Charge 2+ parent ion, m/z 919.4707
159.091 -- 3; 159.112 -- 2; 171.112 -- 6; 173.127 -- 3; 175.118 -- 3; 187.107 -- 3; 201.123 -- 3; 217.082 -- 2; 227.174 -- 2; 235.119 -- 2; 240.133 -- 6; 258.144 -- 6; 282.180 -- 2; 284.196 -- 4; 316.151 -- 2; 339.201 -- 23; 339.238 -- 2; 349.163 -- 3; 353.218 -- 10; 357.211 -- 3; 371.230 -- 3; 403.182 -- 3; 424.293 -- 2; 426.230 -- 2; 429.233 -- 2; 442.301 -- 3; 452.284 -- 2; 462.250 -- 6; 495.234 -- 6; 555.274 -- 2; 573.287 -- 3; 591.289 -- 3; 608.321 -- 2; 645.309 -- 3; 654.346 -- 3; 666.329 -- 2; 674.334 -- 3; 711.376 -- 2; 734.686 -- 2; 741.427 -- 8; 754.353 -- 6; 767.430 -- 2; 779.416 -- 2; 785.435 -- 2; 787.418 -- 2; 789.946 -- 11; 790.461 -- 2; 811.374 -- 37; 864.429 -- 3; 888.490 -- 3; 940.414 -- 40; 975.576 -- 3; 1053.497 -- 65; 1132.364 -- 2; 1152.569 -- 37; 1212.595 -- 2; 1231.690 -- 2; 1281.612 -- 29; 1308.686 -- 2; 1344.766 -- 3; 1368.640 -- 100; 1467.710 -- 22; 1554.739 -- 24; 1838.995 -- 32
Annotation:
mz,ion
175.118,y1
349.163,y3
462.250,y4
591.289,y5
754.353,y6
811.374,y7
940.414,y8
1053.497,y9
1152.569,y10
1281.612,y11
1368.640,y12
1467.710,y13
1554.739,y14
171.112,b2
284.196,b3
371.230,b4
785.435,b8
353.218,b4-18
452.284,b5-18
767.430,b8-18
159.112,internal SV-28
173.127,internal LS-28
187.107,internal SV
201.123,internal LS
217.082,internal SE
240.133,internal GLS-18
258.144,internal GLS
316.151,internal VSE
357.211,internal GLSV
403.182,internal SVSE
429.233,internal SEVI
Candidates:
#1 IGLSVSEVIEGYEIACR (very high, 99%)
Calculated monoisotopic mass: 1836.9292 Da | Precursor mass error: -1.3 ppm | Cleavages seen: 14 of 16 | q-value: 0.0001 | From protein: T-complex protein 1 subunit theta (CCT8, P50990) | Precursor neutral mass: 1836.927 Da

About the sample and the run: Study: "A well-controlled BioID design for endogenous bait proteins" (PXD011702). The sample originates from Homo sapiens. HCT116 cells, doxorubicin 1 µM and biotin 50 µM for 24 h, RIPA lysis, streptavidin bead enrichment of biotinylated proteins, on-bead trypsin digestion, label-free LC-MS/MS on Q Exactive (HCD). Protein cleavage by trypsin. Analysis was carried out on Q Exactive. Fragment peaks have been charge-reduced to 1+ wherever their charge could be determined.